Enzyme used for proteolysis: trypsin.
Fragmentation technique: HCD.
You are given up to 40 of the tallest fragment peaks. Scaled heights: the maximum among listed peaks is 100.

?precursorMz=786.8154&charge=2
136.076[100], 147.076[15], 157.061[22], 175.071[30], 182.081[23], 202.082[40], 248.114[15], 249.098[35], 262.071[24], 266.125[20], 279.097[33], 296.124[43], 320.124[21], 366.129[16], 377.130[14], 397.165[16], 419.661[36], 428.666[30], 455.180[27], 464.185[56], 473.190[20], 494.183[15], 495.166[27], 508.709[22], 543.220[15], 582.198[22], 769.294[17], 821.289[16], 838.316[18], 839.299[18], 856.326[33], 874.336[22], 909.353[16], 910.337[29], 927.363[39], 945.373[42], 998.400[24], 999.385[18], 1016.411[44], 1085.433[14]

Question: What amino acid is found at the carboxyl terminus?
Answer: Y (tyrosine).

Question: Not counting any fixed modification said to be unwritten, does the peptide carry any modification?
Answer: None.

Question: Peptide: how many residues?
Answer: The peptide is 15 residues long.

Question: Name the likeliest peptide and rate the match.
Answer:
1. QHMDSSTSAASSSNY - very high

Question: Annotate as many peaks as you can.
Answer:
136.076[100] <imm. Y>, 147.076[15] <internal SS-CO>, 157.061[22] <internal SS-H2O>, 175.071[30] <internal SS>, 182.081[23] <y1>, 202.082[40] <internal SN>, 248.114[15] <b2-H2O>, 249.098[35] <b2-NH3>, 262.071[24] <n/a>, 266.125[20] <b2>, 279.097[33] <y2-NH3>, 296.124[43] <y2>, 320.124[21] <n/a>, 366.129[16] <y3-NH3>, 377.130[14] <n/a>, 397.165[16] <b3>, 419.661[36] <n/a>, 428.666[30] <b8-H2O(2+)>, 455.180[27] <n/a>, 464.185[56] <b9-H2O(2+)>, 473.190[20] <b9(2+)>, 494.183[15] <b4-H2O>, 495.166[27] <b4-NH3>, 508.709[22] <b10(2+)>, 543.220[15] <b11-H2O(2+)>, 582.198[22] <b5-NH3>, 769.294[17] <b7-H2O>, 821.289[16] <n/a>, 838.316[18] <n/a>, 839.299[18] <n/a>, 856.326[33] <b8-H2O>, 874.336[22] <b8>, 909.353[16] <n/a>, 910.337[29] <n/a>, 927.363[39] <b9-H2O>, 945.373[42] <b9>, 998.400[24] <b10-H2O>, 999.385[18] <b10-NH3>, 1016.411[44] <b10>, 1085.433[14] <b11-H2O>

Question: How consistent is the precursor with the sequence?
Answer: That is an error of +0.3 ppm, since the calculated m/z is 786.8152.

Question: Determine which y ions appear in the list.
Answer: y1 and y2.